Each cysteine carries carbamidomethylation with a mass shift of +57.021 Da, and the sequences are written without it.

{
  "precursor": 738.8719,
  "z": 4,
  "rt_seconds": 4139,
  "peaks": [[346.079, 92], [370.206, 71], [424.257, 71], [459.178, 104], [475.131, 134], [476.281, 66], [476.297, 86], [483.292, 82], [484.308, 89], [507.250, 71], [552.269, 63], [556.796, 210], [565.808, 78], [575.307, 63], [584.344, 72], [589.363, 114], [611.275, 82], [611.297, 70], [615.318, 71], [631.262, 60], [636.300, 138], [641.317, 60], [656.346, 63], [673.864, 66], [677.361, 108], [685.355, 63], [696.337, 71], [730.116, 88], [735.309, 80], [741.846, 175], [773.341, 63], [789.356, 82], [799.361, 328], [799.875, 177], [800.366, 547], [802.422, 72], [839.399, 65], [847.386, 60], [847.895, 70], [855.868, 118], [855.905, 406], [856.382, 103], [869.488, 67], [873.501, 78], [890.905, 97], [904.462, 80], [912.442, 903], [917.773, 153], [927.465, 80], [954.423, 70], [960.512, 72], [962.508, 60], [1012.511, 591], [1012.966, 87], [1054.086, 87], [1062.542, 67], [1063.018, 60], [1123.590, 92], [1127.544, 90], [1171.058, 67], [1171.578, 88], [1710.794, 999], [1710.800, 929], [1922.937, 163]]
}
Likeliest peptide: AIANIESMVTVIIDDDEYSFHLNSKK (confidence 99%)
PTMs: none | Calculated mass: 2951.4586 Da | Mass error: -0.0 ppm | Bonds covered: 15 of 25 | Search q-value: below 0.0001 | Precursor neutral mass: 2951.458 Da
Peak annotations:
mz,ion
476.281,y4+
589.363,y5+
873.501,y7+
960.512,y8+
1123.590,y9+
741.846,y12++
799.361,y13++
1710.794,y14+
855.905,y14++
912.442,y15++
1922.937,y16+
1012.511,y17++
1127.544,y19++
1171.058,y20++
370.206,b4+
483.292,b5+
847.386,y14-NH3++
475.131,internal-DDDE
847.895,y14-NH3++ 13C

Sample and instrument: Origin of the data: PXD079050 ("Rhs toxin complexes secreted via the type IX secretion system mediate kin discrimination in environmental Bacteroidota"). The biological material was derived from Chryseobacterium nematophagum. Sample details: material: culture supernatant (secreted proteins); genotype: wild type; time: overnight culture; extract: TCA precipitation. Digestion was done with trypsin. Acquired on timsTOF HT.